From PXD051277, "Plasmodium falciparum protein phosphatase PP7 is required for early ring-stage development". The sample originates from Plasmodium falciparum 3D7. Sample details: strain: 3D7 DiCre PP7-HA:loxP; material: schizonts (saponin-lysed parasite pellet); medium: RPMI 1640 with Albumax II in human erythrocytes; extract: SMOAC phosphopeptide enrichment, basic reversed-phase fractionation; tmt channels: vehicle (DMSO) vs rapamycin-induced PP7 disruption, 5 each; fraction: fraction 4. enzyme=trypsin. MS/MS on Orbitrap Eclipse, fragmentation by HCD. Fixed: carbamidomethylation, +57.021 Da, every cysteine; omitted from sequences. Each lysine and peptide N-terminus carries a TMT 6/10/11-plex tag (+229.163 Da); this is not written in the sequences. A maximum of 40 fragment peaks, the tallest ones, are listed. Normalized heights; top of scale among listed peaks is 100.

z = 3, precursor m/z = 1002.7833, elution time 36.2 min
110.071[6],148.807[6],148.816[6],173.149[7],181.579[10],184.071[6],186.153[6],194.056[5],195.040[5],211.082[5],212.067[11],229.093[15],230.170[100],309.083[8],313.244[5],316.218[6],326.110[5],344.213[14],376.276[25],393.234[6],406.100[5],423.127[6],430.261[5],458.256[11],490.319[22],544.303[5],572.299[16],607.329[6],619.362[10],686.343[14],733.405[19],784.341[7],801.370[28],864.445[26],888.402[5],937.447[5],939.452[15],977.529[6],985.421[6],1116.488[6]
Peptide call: NNNNDSNNNNDNNNNNIMNENK
Match confidence: almost certain, 99%
Mass error: -0.1 ppm; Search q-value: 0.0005; From protein: PHAX domain-containing protein, putative (PF3D7_1021900, Q8IJI4); Protein's organism: Plasmodium falciparum; Observed mass: 3005.328 Da
Matched peaks:
- internal NN, 229.09
- tag ion, 230.17
- a1, 316.22
- b1, 344.21
- y1, 376.28
- a2, 430.26
- b2, 458.26
- y2, 490.32
- a3, 544.30
- b3, 572.30
- y3, 619.36
- b4, 686.34
- y4, 733.41
- b5-NH3, 784.34
- b5, 801.37
- y5, 864.45
- b6, 888.40
- y6, 977.53
- b7-NH3, 985.42
- b8, 1116.49